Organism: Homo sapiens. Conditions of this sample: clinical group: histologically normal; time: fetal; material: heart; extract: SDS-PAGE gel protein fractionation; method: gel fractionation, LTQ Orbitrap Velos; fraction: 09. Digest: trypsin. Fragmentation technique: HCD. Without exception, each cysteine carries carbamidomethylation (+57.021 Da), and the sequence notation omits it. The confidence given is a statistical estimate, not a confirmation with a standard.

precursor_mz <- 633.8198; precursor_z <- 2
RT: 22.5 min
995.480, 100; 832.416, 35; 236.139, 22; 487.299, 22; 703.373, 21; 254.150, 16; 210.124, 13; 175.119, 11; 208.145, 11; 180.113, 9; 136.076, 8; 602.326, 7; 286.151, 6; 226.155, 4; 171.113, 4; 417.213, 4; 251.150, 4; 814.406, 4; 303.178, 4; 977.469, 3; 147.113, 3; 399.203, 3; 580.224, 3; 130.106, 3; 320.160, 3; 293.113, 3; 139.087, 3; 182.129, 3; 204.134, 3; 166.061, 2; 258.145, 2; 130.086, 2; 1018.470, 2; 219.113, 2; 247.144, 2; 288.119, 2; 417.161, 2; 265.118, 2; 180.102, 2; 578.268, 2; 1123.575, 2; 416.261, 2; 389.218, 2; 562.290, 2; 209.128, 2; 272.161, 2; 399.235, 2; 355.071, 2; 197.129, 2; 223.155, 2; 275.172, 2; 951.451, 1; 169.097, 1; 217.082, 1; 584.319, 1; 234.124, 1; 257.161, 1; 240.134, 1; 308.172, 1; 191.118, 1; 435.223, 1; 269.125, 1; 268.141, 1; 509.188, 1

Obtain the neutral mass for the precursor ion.
The m/z less the proton mass (1.00728), all multiplied by 2, is 1265.625 Da.

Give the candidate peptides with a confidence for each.
[Acetyl]-TKYETDAIQR, probability 99%

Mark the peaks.
136.076  imm(Y)
175.119  y1
217.082  int. TD
254.150  b2-H2O
265.118  int. YE-CO
272.161  b2
286.151  y2-NH3
288.119  int. TDA
293.113  int. YE
303.178  y2
399.235  y3-NH3
416.261  y3
417.161  int. ETDA
417.213  b3-H2O
435.223  b3
487.299  y4
509.188  int. YETD
562.290  y9²⁺
584.319  y5-H2O
602.326  y5
703.373  y6
814.406  y7-H2O
832.416  y7
977.469  y8-H2O
995.480  y8
1123.575  y9

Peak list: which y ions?
y1, y2, y3, y4, y5, y6, y7, y8 and y9.

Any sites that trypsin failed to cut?
1, C-terminal to K2.

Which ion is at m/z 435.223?
mz=435.223; ion=b3; description=the first 3 residues (TKY), charge 1+